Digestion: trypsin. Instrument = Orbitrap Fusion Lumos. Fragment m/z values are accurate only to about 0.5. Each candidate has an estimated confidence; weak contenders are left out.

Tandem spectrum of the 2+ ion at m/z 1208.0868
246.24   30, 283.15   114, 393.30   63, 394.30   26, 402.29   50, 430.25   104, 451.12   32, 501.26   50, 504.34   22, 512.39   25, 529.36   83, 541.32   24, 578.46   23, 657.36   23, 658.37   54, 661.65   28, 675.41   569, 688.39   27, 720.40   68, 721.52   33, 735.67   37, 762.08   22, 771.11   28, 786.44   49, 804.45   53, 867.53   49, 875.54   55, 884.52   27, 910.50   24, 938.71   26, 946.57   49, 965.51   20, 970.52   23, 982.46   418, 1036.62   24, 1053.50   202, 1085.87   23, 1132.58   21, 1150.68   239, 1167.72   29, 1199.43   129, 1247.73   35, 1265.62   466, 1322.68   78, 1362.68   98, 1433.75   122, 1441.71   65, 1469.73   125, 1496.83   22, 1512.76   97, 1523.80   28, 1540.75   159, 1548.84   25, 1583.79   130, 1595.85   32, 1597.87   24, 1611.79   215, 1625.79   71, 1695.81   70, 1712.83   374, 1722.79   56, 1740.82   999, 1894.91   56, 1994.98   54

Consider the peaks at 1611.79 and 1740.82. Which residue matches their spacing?
The step is 129.03; glutamate (E) has residue mass 129.04 and matches it.

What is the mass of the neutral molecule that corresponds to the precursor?
2414.159 Da; that is (m/z − 1.00728) times 2.

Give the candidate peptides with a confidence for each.
DTYALRFDAPDGFAAEPGQFVK
Est. probability: 99%

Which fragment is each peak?
y2 246.24
y3 393.30
b4 451.12
y4-NH3 504.34
y5 578.46
y6-H2O 657.36
y6-NH3 658.37
y6 675.41
b6 720.40
b6+i 721.52
y7-H2O 786.44
y7 804.45
b7 867.53
y8 875.54
y9 946.57
b8-NH3 965.51
b8 982.46
b9-NH3 1036.62
b9 1053.50
b10 or y11 1150.68
p-H2O²⁺ 1199.43
y12 1265.62
b12 1322.68
y13 1362.68
y14 1433.75
a13 1441.71
b13 1469.73
a14 1512.76
b14-NH3 1523.80
b14 1540.75
y15 1548.84
a15 1583.79
b15 1611.79
y16 1695.81
a16 1712.83
b16-H2O 1722.79
b16 1740.82
b18 1894.91
a19 1994.98

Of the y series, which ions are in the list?
y2, y3, y5, y6, y7, y8, y9, y12, y13, y14, y15 and y16.

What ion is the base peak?
m/z 1740.82: b16, the first 16 residues (DTYALRFDAPDGFAAE), charge 1+.